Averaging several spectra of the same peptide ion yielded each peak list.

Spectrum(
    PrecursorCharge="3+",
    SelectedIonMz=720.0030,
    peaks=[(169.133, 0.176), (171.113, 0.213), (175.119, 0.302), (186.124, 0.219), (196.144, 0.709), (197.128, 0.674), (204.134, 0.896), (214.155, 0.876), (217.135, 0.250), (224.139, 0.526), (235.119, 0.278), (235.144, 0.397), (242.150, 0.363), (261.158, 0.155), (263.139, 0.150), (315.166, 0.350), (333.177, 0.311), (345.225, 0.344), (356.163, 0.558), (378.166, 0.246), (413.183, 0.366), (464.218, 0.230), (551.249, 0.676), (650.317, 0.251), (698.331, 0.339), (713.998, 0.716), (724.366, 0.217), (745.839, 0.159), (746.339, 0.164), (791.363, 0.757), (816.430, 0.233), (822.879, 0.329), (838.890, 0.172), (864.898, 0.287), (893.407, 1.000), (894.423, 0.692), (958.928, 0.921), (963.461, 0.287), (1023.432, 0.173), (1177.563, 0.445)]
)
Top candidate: QLMGFGETRDEPFVSMEGK - very high
Backbone bonds with an ion: 10 of 18 | Order not fixed by the main ion series: Q1-L2, G6-E7, T8-F13, G18-K19
Peak labels: 893.407 (y16++), 958.928 (y17++), 204.134 (y2), 214.155 (a2), 791.363 (y14++), 713.998 (p-H2O+++), 551.249 (y5), 356.163 (b3-NH3), 224.139 (b2-H2O), 413.183 (b4-NH3), 242.150 (b2), 315.166 (y3-H2O), 698.331 (y12++), 333.177 (y3), 864.898 (y15++), 650.317 (y6), 464.218 (y4), 186.124 (y2-H2O), 838.890 (b15-H2O++), 746.339 (b13-H2O++ 13C), 745.839 (b13-H2O++)

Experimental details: Species of origin: Escherichia coli. The technique used to fragment the peptides was HCD.